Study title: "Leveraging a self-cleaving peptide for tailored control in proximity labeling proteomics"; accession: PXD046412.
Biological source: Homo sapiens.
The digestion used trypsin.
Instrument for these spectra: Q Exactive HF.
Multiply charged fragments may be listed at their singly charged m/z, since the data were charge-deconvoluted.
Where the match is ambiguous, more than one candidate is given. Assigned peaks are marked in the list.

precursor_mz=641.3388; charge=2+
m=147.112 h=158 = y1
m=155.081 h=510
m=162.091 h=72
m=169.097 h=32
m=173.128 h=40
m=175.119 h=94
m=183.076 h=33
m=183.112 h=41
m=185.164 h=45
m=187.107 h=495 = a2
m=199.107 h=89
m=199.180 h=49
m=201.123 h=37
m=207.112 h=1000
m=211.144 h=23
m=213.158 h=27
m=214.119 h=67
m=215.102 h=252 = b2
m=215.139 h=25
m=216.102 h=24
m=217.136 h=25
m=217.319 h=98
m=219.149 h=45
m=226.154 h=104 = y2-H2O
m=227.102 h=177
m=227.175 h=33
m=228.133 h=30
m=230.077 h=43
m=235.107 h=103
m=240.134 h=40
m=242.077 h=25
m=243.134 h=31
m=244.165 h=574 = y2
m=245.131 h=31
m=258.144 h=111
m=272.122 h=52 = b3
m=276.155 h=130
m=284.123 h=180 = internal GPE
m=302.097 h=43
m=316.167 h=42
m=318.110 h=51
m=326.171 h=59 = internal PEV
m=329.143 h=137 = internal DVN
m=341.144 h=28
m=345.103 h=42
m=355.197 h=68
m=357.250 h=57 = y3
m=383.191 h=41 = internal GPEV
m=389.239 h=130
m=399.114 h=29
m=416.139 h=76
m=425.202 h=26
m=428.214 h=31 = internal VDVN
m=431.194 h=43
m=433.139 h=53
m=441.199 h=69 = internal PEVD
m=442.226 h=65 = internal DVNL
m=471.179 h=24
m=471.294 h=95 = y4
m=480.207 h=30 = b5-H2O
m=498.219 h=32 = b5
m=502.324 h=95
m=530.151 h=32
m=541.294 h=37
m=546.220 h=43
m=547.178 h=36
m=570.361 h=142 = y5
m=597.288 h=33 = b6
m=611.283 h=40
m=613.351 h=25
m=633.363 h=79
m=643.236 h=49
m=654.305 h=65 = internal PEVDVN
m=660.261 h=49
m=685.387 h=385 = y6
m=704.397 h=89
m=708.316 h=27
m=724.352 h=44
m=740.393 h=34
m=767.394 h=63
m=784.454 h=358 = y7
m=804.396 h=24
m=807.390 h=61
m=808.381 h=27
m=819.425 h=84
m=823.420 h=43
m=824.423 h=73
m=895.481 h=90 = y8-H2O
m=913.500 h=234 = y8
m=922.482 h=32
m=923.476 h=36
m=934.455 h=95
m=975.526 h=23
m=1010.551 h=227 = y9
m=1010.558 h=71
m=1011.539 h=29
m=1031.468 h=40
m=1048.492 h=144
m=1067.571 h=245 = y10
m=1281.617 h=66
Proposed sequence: AE[Methyl]GPEVDVNLPK
How sure: 0.90
Alternative assignments: none in contention
Calculated mass: 1280.6612 Da
Precursor error: +1.4 ppm
Share of listed intensity explained: 44%
Bond coverage: 10 of 11
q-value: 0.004
Taxon: Homo sapiens
Neutral mass: 1280.663 Da